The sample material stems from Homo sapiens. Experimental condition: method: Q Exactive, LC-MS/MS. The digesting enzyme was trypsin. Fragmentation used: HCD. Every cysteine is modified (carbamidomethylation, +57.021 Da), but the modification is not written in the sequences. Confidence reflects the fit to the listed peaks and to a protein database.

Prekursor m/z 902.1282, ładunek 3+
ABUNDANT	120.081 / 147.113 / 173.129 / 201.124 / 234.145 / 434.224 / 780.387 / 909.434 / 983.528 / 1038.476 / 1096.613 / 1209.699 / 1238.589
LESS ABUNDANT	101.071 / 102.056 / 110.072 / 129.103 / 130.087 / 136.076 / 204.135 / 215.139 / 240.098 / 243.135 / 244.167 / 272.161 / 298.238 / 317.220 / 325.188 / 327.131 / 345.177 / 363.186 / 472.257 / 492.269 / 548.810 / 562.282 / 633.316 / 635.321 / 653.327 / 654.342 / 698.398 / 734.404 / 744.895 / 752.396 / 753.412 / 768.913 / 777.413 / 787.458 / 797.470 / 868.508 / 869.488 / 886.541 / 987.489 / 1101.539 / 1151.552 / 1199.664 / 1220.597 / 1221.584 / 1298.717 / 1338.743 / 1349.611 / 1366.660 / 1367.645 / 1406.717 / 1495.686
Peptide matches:
1. SRVLNQVADLLEQSLEEFAQAESK: secure
Calculated monoisotopic mass: 2703.3715 Da; Share of listed intensity explained: 71%; Bonds covered: 18 of 23; Neutral mass: 2703.363 Da; Order not fixed by the main ion series: S1-Q6
Peaks accounted for:
y1: 147.113
y2: 234.145
y3: 363.186
y4: 434.224
y5: 562.282
y6: 633.316
y7: 780.387
y8: 909.434
y9: 1038.476
y10: 1151.552
y11: 1238.589
y12: 1366.660
y13: 1495.686
b6: 698.398
b7: 797.470
b8: 868.508
b9: 983.528
b9(2+): 492.269
b10: 1096.613
b10(2+): 548.810
b11: 1209.699
b12: 1338.743
b14(2+): 777.413
y1-H2O: 129.103
y1-NH3: 130.087
y3-H2O: 345.177
y11-H2O: 1220.597
y11-NH3: 1221.584
y12-NH3: 1349.611
b14-NH3(2+): 768.913
int. SL-CO: 173.129
int. SL: 201.124
int. LE-CO: 215.139
int. LE: 243.135
imm. Q: 101.071
imm. E: 102.056
imm. F: 120.081